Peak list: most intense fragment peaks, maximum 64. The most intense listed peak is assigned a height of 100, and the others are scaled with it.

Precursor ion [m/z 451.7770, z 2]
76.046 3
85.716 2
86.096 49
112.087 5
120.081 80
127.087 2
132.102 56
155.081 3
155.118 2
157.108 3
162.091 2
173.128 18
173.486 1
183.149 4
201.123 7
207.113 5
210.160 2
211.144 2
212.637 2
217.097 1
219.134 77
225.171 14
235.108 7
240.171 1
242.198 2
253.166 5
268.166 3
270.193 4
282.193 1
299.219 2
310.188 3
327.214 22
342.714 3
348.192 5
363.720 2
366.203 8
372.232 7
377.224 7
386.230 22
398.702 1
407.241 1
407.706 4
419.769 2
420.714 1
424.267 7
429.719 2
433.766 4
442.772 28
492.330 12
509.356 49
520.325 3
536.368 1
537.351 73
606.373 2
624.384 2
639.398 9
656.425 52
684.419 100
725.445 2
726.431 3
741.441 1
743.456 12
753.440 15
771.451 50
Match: RLGPLFSL 99%
Modifications: none
Molecular formula: C43H71N11O10
Monoisotopic mass: 901.5385 Da
Share of listed intensity explained: 88%
Protein: 26S proteasome non-ATPase regulatory subunit 5 (PSMD5, Q16401)
Position in protein: 45-52
Precursor neutral mass: 901.539 Da
Annotation: y1 at 132.102 | y2 at 219.134 | y3 at 366.203 | b2 at 270.193 | b3 at 327.214 | b4 at 424.267 | b4^2 at 212.637 | b5 at 537.351 | b6 at 684.419 | b6^2 at 342.714 | b7 at 771.451 | b7^2 at 386.230 | y2-H2O at 201.123 | y3-H2O at 348.192 | b2-NH3 at 253.166 | b3-NH3 at 310.188 | b4-NH3 at 407.241 | b5-NH3 at 520.325 | b7-H2O at 753.440 | b7-H2O^2 at 377.224 | a2 at 242.198 | a3 at 299.219 | a5 at 509.356 | a6 at 656.425 | a7 at 743.456 | p-H2O^2 at 442.772 | int(GP-CO) at 127.087 | int(GP) at 155.081 | int(PL-CO) at 183.149 | int(FS-CO) at 207.113 | int(PL) at 211.144 | int(FS-H2O) at 217.097 | int(FS) at 235.108 | int(LGP) at 268.166 | imm L/I at 86.096 | imm R-NH3 at 112.087 | imm F at 120.081

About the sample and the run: The origin of the sample is Homo sapiens. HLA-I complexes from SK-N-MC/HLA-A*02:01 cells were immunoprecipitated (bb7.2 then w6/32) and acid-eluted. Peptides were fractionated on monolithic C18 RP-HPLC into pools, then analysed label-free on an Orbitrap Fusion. The sample: run type: fraction series; strain: SK-N-MC expressing HLA-A*02:01; material: cells; health: Ewing sarcoma; treatment: interferon gamma; dose: 100 IU/mL; time: 24 h; extract: HLA class I peptides (bb7.2 immunoprecipitation); fraction: 6. The peptides were not produced by a protease digestion step. Instrument: Orbitrap Fusion (fragmentation by HCD).